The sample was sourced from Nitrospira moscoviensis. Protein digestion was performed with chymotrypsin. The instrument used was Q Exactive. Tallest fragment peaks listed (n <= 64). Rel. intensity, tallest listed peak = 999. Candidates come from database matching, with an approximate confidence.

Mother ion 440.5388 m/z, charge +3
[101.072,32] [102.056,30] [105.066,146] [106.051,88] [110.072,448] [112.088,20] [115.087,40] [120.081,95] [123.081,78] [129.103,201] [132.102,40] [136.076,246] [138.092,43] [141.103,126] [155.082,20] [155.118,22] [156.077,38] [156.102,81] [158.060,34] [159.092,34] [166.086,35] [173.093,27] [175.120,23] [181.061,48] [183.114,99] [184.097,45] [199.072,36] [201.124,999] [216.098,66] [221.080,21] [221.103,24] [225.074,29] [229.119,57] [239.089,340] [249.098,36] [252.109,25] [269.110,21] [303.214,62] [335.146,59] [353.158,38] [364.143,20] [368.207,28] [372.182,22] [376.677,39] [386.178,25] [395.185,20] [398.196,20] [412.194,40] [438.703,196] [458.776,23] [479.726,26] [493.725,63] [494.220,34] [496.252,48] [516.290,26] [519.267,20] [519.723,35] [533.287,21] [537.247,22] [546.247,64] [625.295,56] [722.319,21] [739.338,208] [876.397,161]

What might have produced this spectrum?
DLSQHNERAYS
Est. probability: 99%

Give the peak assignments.
| m/z | ion |
|---|---|
| 106.051 | y1 +S |
| 269.110 | y2 +Y |
| 496.252 | y4 +RA |
| 625.295 | y5 +E |
| 739.338 | y6 +N |
| 876.397 | y7 +H |
| 438.703 | y7^2+ |
| 546.247 | y9^2+ +SQ |
| 229.119 | b2 +DL |
| 493.725 | y8-H2O^2+ |
| 494.220 | y8-NH3^2+ |
| 537.247 | y9-H2O^2+ |
| 201.124 | a2 |
| 216.098 | int. SQ |
| 252.109 | int. HN |
| 335.146 | int. SQH-H2O |
| 353.158 | int. SQH |
| 101.072 | immonium Q |
| 102.056 | immonium E |
| 110.072 | immonium H |
| 112.088 | immonium R-NH3 |
| 136.076 | immonium Y |